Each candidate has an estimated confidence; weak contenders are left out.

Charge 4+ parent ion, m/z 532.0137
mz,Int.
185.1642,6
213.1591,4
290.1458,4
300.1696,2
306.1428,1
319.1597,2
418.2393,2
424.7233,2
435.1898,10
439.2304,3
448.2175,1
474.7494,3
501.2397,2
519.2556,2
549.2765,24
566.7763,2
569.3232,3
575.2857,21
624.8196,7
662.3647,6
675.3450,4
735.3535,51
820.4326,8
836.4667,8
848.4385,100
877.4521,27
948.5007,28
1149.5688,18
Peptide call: SAFAAAEQTVSNAGSAIMKN(deam)R
Conf.: 99%
Mods: deamidation on N20
Chemical formula: C88H145N27O32S
Monoisotopic mass: 2124.0270 Da
Share of listed intensity explained: 46%
Bonds covered: 13 of 20
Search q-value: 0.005
Precursor neutral mass: 2124.026 Da
Residues the ladder does not order: S1-F3, E7-Q8, S11-N12, S15-A16, N20-R21
Ion assignments:
ion	m/z
y2	290.1458
b3	306.1428
y3	418.2393
y8++	439.2304
b5	448.2175
y9++	474.7494
b6-H2O	501.2397
b6	519.2556
y4	549.2765
y11-NH3++	566.7763
y11++	575.2857
y12++	624.8196
y5	662.3647
y13++	675.3450
y7	820.4326
y8	877.4521
y9	948.5007
y11	1149.5688

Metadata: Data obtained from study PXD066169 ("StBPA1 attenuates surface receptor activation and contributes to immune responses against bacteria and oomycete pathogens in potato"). organism=Solanum tuberosum. Sample conditions: material: recombinant protein (GST-StBPA) in vitro kinase reaction; treatment: MBP-StBAK1 kinase domain. Proteolytic enzyme: trypsin. Tandem mass spectra were obtained on Q Exactive.